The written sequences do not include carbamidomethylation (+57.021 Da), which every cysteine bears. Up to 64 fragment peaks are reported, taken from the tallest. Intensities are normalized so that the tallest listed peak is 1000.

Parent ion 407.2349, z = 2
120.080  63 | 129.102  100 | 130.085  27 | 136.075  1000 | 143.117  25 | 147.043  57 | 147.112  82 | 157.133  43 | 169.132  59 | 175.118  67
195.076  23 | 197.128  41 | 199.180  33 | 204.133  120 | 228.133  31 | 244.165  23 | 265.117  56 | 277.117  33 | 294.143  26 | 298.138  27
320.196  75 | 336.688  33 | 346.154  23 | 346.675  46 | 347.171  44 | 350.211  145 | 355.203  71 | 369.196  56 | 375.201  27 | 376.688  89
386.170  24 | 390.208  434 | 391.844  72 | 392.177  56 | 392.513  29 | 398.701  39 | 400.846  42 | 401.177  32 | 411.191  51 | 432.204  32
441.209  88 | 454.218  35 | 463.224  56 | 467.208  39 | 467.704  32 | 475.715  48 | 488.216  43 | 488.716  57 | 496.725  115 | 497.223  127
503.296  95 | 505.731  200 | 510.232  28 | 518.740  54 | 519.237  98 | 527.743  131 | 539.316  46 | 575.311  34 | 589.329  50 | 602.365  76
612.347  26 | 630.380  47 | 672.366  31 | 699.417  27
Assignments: 147.11 = y1, 204.13 = y2, 390.21 = y3, 503.30 = y4, 602.37 = y5, 699.42 = y6, 350.21 = y6(2+), 129.10 = y1-H2O, 130.09 = y1-NH3, 195.08 = b2-NH3, 294.14 = b3-NH3
Peptide candidates:
* NPVLWGK 99%
Modified residues: none; Precursor mass error: +0.9 ppm; Backbone bonds with an ion: 6 of 6; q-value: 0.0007; Stretches of unproven order: none

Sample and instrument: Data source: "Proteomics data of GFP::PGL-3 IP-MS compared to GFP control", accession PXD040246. This one is from Caenorhabditis elegans. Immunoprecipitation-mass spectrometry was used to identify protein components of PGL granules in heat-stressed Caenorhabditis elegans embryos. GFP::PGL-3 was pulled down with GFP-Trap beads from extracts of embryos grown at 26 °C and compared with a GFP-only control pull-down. Recorded for this sample: material: embryos; treatment: heat stress (26 °C); extract: GFP-Trap immunoprecipitation. Digested with trypsin. Spectra were acquired by HCD fragmentation; the instrument was Orbitrap Exploris 480.